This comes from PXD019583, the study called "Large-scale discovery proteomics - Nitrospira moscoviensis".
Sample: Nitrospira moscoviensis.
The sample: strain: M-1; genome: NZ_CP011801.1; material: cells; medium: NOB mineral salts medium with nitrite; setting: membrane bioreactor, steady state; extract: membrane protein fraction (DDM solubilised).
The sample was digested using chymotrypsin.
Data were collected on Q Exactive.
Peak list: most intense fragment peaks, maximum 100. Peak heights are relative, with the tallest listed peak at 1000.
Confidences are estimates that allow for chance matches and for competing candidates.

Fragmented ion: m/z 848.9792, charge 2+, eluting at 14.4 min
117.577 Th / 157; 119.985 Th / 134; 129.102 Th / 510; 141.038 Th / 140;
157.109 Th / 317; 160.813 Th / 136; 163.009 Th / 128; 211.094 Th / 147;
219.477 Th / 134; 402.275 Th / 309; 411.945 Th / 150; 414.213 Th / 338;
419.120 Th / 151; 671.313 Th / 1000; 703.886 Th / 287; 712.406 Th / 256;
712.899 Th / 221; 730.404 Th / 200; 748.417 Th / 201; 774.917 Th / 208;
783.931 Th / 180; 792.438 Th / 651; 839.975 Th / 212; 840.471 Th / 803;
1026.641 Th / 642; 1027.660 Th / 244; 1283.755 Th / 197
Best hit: RQEAADRNVIAAKAAL
Estimated confidence: high, 90%
Runners-up: -
Modifications: none; Molecular formula: C71H125N25O23; Monoisotopic mass: 1695.9380 Da; Explained intensity: 53%; Backbone bonds with an ion: 4 of 15; From protein: OmpA-like domain-containing protein (NITMOv2_2507, A0A0K2GD97); Location: 250-265; Species: Nitrospira moscoviensis; Neutral mass: 1695.944 Da; Stretches of unproven order: R1-E3, A4-D6, R7-A12, A14-L16
Peak labels: y4 at 402.28, y10 at 1026.64, y13 at 1283.76, b3 at 414.21, b6 at 671.31, b13^2 at 712.41, b13-NH3^2 at 703.89, b15-NH3^2 at 774.92, parent-H2O^2 at 839.98, parent-NH3^2 at 840.47